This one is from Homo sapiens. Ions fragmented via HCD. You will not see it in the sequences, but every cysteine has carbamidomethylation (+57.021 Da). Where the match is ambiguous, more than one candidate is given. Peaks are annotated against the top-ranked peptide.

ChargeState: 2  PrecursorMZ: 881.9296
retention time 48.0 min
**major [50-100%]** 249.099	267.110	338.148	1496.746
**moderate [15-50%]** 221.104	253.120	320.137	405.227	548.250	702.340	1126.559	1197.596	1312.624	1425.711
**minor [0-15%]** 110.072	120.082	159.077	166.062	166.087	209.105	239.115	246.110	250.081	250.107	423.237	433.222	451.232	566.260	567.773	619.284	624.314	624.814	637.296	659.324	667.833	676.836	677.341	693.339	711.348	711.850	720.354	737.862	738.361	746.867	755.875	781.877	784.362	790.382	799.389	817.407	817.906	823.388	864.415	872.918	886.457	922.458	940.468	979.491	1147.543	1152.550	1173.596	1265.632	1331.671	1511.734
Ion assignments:
166.087  y1
253.120  y2
823.388  y8
979.491  y9
1126.559  y10
1197.596  y11
1312.624  y12
1425.711  y13
1496.746  y14
817.407  y15^2
267.110  b2
338.148  b3
451.232  b4
566.260  b5
637.296  b6
784.362  b7
940.468  b8
1152.550  b10
1265.632  b11
676.836  b12^2
720.354  b13^2
755.875  b14^2
799.389  b15^2
249.099  b2-H2O
320.137  b3-H2O
433.222  b4-H2O
548.250  b5-H2O
619.284  b6-H2O
922.458  b8-H2O
567.773  b10-H2O^2
624.314  b11-H2O^2
667.833  b12-H2O^2
711.348  b13-H2O^2
746.867  b14-H2O^2
790.382  b15-H2O^2
239.115  a2
423.237  a4
872.918  p-H2O^2
159.077  int(SA)
209.105  int(HA)
246.110  int(SSA)
110.072  immonium H
120.082  immonium F
624.814  b11-H2O^2+i
677.341  b12^2+i
711.850  b13-H2O^2+i
817.906  y15^2+i
Best hit: EHAIDAFRPDLSSASF (almost certain, 99%)
Monoisotopic mass: 1761.8322 Da
Share of listed intensity explained: 85%
Cleavages seen: 14 of 15
Protein's organism: Homo sapiens
Precursor neutral mass: 1761.845 Da
Residues whose order the peaks leave open: P9-D10